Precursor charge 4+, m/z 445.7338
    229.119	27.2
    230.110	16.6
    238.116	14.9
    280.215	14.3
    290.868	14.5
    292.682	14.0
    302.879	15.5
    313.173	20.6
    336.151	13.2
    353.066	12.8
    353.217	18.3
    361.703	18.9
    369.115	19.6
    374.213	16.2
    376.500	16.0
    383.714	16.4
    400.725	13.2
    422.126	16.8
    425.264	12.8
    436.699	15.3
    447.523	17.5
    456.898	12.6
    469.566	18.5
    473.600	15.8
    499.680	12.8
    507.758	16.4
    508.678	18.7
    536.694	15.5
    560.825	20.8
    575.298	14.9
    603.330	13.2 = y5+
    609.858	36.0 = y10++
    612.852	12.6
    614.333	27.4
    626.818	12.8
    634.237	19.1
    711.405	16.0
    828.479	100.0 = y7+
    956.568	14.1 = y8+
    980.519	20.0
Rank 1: SNGSSEVYKPKEEVVK, probability 0.90
Modified residues: none
Chemical formula: C77H126N20O28
Calculated mass: 1778.9050 Da
Mass error: +0.6 ppm
Backbone bonds with an ion: 4 of 15
Source protein: Small ribosomal subunit protein uS11m (MRPS18, P42847)
Protein positions: 60-75
Protein's organism: Saccharomyces cerevisiae
Precursor neutral mass: 1778.906 Da
Stretches of unproven order: S1-E6, V7-Y8, P10-K11, E12-K16

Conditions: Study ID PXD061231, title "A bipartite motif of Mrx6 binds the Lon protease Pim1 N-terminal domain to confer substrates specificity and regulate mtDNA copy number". The biological material was derived from Saccharomyces cerevisiae. The sample: material: mitochondria. Proteins were proteolysed with trypsin. Which instrument? impact II. Fragment peaks have been charge-reduced to 1+ wherever their charge could be determined.